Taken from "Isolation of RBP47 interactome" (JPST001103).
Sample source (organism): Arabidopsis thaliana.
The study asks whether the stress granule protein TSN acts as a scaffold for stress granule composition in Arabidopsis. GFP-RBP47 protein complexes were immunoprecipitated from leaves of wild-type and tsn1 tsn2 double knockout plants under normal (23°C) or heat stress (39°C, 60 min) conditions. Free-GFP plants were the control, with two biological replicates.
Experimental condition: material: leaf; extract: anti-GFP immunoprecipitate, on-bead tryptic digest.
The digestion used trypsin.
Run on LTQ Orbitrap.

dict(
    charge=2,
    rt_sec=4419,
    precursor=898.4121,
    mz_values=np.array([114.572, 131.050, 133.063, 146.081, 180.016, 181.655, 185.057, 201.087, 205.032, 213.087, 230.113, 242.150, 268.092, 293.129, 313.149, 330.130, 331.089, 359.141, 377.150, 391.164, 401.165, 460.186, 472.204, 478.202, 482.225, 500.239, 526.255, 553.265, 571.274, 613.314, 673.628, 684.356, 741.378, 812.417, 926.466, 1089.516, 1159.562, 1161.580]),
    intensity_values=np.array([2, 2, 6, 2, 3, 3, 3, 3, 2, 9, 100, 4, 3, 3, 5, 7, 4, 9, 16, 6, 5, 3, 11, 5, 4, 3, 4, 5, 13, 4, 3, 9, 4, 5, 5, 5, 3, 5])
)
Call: AAAEEVLQNYSGSVM(+15.99)PN
Posterior probability: 0.99
Modifications: oxidation on M15
Monoisotopic mass: 1794.8094 Da
Backbone bonds with an ion: 9 of 16
Observed mass: 1794.810 Da
Fragment annotation: 230.113 [y2], 377.150 [y3], 571.274 [b6], 472.204 [b5], 359.141 [y3-H2O], 213.087 [y2-NH3], 684.356 [b7], 330.130 [internal AEE], 391.164 [internal GSVM(+15.99)], 133.063 [y1], 1089.516 [b10], 553.265 [b6-H2O], 926.466 [b9], 401.165 [internal AAEE], 313.149 [y3-CH4SO], 812.417 [b8], 242.150 [internal LQ], 201.087 [internal AE]